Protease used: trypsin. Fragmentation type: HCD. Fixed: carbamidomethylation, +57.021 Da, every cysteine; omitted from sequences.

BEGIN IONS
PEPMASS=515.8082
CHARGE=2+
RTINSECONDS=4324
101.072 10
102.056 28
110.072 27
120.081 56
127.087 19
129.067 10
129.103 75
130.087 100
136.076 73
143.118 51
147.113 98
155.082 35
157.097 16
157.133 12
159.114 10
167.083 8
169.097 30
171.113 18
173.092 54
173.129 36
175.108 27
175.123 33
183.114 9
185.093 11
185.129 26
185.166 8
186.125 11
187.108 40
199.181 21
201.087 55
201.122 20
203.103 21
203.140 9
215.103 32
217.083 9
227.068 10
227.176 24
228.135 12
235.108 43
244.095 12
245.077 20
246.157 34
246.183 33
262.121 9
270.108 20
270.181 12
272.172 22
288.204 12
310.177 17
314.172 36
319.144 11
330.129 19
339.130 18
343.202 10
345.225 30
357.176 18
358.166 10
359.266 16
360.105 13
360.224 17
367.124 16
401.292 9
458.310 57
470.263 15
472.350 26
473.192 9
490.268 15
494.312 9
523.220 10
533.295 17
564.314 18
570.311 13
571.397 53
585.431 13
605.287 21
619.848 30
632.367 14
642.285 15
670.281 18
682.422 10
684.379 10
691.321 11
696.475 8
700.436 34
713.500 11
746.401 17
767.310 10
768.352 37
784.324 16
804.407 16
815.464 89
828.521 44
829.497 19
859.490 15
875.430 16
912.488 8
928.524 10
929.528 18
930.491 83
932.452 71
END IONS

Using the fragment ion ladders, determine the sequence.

The precursor at m/z 515.8082 with charge 2+ has a neutral mass of 1029.602 Da.

y ions read from the C-terminal end; the starting point is water plus a proton (19.018):
y1 147.113: +128.095 = K
y2 246.183: +99.070 = V
y3 359.266: +113.083 = L/I
y4 472.350: +113.084 = L/I
y5 585.431: +113.081 = L/I
y6 713.500: +128.069 = Q
y7 828.521: +115.021 = D
Beyond the last y ion, up to the whole peptide (MH+): 202.09 = a gap (could be A + M, or T + T, in either order)

Combined: {202.09}DQLLLVK. These steps give only the mass of each gap. L stands for leucine or isoleucine, which have the same mass.

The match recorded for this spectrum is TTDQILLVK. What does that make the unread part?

202.09: TT, 202.095 by calculation
Its calculated mass is 1029.607 Da, and the precursor gives 1029.602.

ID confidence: 0.99
Fragment assignments:
- imm Q, 101.072
- y1-H2O, 129.103
- y1-NH3, 130.087
- y1, 147.113
- a2, 175.108
- b2-H2O, 185.093
- b2, 203.103
- y2, 246.183
- y3, 359.266
- y4, 472.350
- y5, 585.431
- y6, 713.500
- y7, 828.521